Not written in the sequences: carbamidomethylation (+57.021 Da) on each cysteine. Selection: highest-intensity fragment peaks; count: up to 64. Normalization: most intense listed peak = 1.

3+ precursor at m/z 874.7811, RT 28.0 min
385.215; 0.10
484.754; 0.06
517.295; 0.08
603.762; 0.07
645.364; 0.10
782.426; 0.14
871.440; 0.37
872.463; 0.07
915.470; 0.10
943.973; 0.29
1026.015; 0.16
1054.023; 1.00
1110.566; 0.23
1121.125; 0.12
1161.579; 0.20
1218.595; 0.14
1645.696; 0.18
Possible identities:
#1 VTTTIGYGSPNKANSYSVHGAALGEK (probable)
Calculated monoisotopic mass: 2621.3085 Da
Precursor mass error: +4.9 ppm
Intensity explained: 76%
Measured neutral mass: 2621.321 Da
Order not shown by the fragments: V1-T4, G6-Y7, S9-N14, S15-Y16, G20-A21, A22-K26
Explained peaks: b4-H2O 385.22, y10^2 484.75, y5 517.30, y7 645.36, y8 782.43, b17^2 871.44, y18^2 915.47, y19^2 943.97, y21^2 1054.02, y22^2 1110.57, y12 1218.60

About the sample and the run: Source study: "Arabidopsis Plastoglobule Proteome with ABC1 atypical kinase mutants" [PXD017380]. Taxonomy: Arabidopsis thaliana. The sample: strain: Col-0; time: 2.5 weeks growth; medium: soil, 16 hour photoperiod. The proteins underwent trypsin digestion. These spectra were measured on Q Exactive.